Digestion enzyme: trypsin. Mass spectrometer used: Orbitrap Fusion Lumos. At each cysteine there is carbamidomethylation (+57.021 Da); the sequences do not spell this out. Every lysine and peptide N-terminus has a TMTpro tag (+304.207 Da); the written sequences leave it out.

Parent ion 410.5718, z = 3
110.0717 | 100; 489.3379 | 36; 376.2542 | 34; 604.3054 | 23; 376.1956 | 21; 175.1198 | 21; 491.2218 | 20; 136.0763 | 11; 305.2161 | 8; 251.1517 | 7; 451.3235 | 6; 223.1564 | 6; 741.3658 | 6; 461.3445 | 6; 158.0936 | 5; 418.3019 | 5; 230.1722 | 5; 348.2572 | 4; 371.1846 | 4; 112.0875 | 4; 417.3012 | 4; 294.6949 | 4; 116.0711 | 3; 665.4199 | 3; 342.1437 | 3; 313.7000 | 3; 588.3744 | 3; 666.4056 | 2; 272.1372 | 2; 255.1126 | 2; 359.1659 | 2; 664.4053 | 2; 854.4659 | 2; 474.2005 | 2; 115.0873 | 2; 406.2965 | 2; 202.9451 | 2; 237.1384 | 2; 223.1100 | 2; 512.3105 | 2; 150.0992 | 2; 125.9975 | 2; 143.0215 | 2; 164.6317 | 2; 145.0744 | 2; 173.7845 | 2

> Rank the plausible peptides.
ALHLDSNR (0.99)

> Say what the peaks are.
immonium H (110.0717), b2 (489.3379), b1 (376.2542), y5 (604.3054), y3 (376.1956), y1 (175.1198), y4 (491.2218), intact tag (305.2161), internal LH (251.1517), internal LH-CO (223.1564), y6 (741.3658), a2 (461.3445), y1-NH3 (158.0936), a1 (348.2572), y6++ (371.1846), immonium R-NH3 (112.0875), b3++ (313.7000), y2-NH3 (272.1372), y3-NH3 (359.1659), y4-NH3 (474.2005)